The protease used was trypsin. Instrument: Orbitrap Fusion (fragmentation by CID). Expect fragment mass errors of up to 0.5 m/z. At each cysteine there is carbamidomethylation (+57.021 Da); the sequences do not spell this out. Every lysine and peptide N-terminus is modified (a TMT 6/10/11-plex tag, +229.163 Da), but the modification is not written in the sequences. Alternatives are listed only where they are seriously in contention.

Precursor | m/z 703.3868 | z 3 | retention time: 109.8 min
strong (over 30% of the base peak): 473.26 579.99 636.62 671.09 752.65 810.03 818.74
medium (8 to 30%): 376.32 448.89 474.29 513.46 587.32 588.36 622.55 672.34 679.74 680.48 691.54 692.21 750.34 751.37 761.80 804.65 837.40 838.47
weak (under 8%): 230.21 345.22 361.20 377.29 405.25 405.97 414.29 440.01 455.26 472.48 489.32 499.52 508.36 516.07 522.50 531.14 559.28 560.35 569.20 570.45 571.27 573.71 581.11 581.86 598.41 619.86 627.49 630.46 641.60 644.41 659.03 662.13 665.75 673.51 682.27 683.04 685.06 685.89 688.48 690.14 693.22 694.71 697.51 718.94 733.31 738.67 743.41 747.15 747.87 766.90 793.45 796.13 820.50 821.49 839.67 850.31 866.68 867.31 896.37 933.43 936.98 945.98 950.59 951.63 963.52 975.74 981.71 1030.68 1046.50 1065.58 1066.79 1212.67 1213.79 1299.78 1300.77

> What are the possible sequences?
DTILHSFDISYNPK - confident, 99%

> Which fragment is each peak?
376.32  y1
473.26  y2
587.32  y3
750.34  y4
837.40  y5
950.59  y6
1065.58  y7
718.94  y10 2+
559.28  b3
672.34  b4
405.25  b5 2+
448.89  b6 2+
579.99  b8 2+
636.62  b9 2+
679.74  b10 2+
761.80  b11 2+
818.74  b12 2+
513.46  b7-H2O 2+
671.09  b10-H2O 2+
752.65  b11-H2O 2+
474.29  y2 M+1
560.35  b3 M+1
588.36  y3 M+1
751.37  y4 M+1
838.47  y5 M+1
951.63  y6 M+1